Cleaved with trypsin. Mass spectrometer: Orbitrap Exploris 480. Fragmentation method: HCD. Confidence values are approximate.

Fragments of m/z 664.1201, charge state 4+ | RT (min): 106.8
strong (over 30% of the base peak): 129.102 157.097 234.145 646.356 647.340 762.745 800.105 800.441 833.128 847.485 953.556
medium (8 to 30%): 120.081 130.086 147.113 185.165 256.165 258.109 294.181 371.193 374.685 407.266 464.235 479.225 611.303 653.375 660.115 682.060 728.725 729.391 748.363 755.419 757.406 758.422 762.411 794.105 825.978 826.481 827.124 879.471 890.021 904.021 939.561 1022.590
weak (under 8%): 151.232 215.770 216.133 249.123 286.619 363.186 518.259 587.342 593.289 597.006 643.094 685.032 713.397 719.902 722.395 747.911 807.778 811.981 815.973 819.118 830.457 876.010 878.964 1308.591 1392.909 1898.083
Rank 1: [Carbamyl]-LVITARSIAIMRPNNLVHFTESK
Assignment confidence: strong, 90%
Formula: C117H197N35O33S
Annotated peaks:
- 147.113: y1+
- 234.145: y2+
- 363.186: y3+
- 464.235: y4+
- 611.303: y5+
- 748.363: y6+
- 374.685: y6++
- 878.964: y15++
- 728.725: y19+++
- 762.411: y20+++
- 800.105: y21+++
- 833.128: y22+++
- 157.097: b1+
- 256.165: b2+
- 847.485: b15++
- 904.021: b16++
- 953.556: b17++
- 130.086: y1-NH3+
- 216.133: y2-H2O+
- 593.289: y5-H2O+
- 129.102: a1+
- 249.123: int. FT
- 120.081: imm. F
- 762.745: y20+++ isotope
- 800.441: y21+++ isotope
- 879.471: y15++ isotope